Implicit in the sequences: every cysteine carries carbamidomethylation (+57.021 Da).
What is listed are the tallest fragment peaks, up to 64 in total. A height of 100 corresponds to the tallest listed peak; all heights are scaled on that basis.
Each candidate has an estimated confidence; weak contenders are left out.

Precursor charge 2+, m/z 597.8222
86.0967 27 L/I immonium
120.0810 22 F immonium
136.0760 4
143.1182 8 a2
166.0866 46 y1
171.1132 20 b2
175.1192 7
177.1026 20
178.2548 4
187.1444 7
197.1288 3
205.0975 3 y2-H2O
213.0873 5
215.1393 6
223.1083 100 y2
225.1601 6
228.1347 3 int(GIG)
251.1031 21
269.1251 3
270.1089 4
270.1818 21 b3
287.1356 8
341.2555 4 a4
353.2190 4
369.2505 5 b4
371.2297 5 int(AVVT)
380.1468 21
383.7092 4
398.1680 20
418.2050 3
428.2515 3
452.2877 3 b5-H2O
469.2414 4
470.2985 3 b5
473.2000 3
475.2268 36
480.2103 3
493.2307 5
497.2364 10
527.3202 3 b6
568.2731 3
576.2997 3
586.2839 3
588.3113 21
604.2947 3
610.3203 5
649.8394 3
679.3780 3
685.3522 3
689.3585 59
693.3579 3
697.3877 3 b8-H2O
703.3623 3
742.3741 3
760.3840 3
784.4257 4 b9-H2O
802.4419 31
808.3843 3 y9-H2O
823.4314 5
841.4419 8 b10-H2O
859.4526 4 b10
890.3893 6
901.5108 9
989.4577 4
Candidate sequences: {"VAVVTGSTSGIGF": "confident"}
Modified residues: none
Calculated monoisotopic mass: 1193.6292 Da
Error: +0.5 ppm
Matched intensity: 43%
Cleavages seen: 8 of 12
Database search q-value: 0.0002
Measured neutral mass: 1193.630 Da

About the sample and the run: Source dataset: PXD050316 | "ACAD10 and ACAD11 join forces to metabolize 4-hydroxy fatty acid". The biological material was derived from Homo sapiens. The study examines how ACAD10 and ACAD11 metabolize 4-hydroxy fatty acids and how ACAD10 is internally cleaved during maturation. This dataset contains proteomic analysis of HA-tagged ACAD10 pulled down from HepG2 cells, used to map the internal cleavage site of ACAD10 by searching with trypsin or GluC (semi-specific) digestion settings. Experimental condition: material: cell lysate affinity pull-down; extract: anti-HA pull-down. Proteolysis was carried out with trypsin. The spectra come from Orbitrap Fusion Lumos, and fragmentation was by HCD.